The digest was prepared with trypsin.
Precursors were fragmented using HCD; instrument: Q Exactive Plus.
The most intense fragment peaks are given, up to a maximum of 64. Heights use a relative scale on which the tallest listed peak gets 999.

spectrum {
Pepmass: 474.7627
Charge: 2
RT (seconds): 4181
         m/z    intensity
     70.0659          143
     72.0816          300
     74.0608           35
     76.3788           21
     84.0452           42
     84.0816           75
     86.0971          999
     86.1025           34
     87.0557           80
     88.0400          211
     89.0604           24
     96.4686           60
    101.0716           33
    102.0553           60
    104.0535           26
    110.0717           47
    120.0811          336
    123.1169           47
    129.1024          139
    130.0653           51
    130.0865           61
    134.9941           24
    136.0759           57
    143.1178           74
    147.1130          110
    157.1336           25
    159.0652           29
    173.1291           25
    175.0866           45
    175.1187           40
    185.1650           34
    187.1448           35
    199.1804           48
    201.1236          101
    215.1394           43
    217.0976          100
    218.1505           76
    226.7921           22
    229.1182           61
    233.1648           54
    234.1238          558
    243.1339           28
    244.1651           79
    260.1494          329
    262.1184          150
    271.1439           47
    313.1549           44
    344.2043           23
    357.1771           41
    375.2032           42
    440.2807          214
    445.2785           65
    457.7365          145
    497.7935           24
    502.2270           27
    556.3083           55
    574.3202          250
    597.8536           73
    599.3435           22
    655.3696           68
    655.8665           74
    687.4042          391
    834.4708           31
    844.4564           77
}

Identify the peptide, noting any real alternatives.
NFIENLAK
Est. probability: 0.99

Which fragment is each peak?
L/I immonium at 86.10; a2 at 234.12; y6 at 687.40; F immonium at 120.08; y5 at 574.32; b2 at 262.12; y1-H2O at 129.10; y1 at 147.11; y2-NH3 at 201.12; a1 at 87.06; y2 at 218.15; K-NH3 immonium at 84.08; y4 at 445.28; y1-NH3 at 130.09; E immonium at 102.06; y5-H2O at 556.31; int IE-CO at 215.14; b3 at 375.20; E-H2O immonium at 84.05; int IEN at 357.18; y7 at 834.47; int IE at 243.13; y6++ at 344.20

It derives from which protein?
palmitoyl-protein hydrolase (WBGene00094751, A0A2A6BV67, Pristionchus pacificus), residues 375 to 382.

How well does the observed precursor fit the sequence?
A theoretical m/z of 474.7611 puts the error at +3.4 ppm.

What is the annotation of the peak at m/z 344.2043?
The peak at m/z 344.2043 belongs to y6++, i.e. the last 6 residues (IENLAK), charge 2+.